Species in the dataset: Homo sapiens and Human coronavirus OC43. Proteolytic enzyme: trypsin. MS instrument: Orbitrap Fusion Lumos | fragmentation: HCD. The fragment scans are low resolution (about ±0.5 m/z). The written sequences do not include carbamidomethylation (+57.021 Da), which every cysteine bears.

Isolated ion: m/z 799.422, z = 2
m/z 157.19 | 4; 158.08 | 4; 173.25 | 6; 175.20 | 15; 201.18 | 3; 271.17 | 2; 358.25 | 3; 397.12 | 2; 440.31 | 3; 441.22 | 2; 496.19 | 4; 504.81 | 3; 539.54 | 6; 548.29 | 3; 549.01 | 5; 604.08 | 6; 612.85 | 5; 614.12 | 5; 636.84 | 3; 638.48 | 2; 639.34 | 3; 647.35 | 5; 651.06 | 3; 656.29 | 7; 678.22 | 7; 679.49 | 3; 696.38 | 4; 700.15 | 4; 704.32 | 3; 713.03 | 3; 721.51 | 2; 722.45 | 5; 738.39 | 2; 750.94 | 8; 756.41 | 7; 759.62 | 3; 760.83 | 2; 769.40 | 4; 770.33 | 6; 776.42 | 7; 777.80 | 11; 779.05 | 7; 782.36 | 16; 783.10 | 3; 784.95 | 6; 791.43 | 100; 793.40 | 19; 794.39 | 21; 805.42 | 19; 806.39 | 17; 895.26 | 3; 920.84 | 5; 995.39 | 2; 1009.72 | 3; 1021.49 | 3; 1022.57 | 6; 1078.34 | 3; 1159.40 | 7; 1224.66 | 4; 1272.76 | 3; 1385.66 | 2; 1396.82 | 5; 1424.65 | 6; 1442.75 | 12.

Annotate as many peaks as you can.
175.20: y1
805.42: y7
1021.49: y9
721.51: y13 2+
440.31: b4
678.22: b6
793.40: b7
157.19: y1-H2O
271.17: y2-NH3
358.25: y3-NH3
1424.65: y13-NH3
776.42: b7-NH3

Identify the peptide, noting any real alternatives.
RGILHTDSQSQSLR (0.99)